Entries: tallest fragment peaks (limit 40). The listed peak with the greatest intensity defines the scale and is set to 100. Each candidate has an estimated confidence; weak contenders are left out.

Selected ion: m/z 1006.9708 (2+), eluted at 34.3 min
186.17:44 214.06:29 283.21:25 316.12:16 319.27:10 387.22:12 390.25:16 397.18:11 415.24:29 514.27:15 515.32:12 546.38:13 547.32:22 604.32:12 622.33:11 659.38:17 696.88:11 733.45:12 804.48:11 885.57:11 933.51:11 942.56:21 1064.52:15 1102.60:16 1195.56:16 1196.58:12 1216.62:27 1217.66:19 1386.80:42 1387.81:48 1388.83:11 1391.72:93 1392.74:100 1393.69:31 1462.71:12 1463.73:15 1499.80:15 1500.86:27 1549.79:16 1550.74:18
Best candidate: NVSYSAPVMMEASVVEDGK, 0.99
PTMs: none
Elemental formula: C85H137N21O31S2
Theoretical neutral mass: 2011.9231 Da
Cleavages seen: 11 of 18
Measured neutral mass: 2011.927 Da
Peak identities:
186.17 44 a2
214.06 29 b2
283.21 25 b3-H2O
316.12 16 unknown
319.27 10 y3
387.22 12 unknown
390.25 16 unknown
397.18 11 unknown
415.24 29 unknown
514.27 15 unknown
515.32 12 unknown
546.38 13 unknown
547.32 22 y5
604.32 12 b6-H2O
622.33 11 b6
659.38 17 unknown
696.88 11 unknown
733.45 12 y7
804.48 11 y8
885.57 11 unknown
933.51 11 y9
942.56 21 unknown
1064.52 15 y10
1102.60 16 unknown
1195.56 16 y11
1196.58 12 y11 isotope
1216.62 27 unknown
1217.66 19 unknown
1386.80 42 unknown
1387.81 48 unknown
1388.83 11 unknown
1391.72 93 y13
1392.74 100 y13 isotope
1393.69 31 unknown
1462.71 12 y14
1463.73 15 unknown
1499.80 15 unknown
1500.86 27 unknown
1549.79 16 y15
1550.74 18 y15 isotope

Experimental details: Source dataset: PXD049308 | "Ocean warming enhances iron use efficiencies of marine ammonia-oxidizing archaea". The sample is from Nitrosopumilus maritimus SCM1. Experimental condition: strain: SCM1; material: whole cells; medium: trace metal clean medium with 1 mM ammonia. Proteolysis was carried out with trypsin. Spectra were acquired on Orbitrap Fusion. MS2 resolution: low (0.5 m/z tolerance).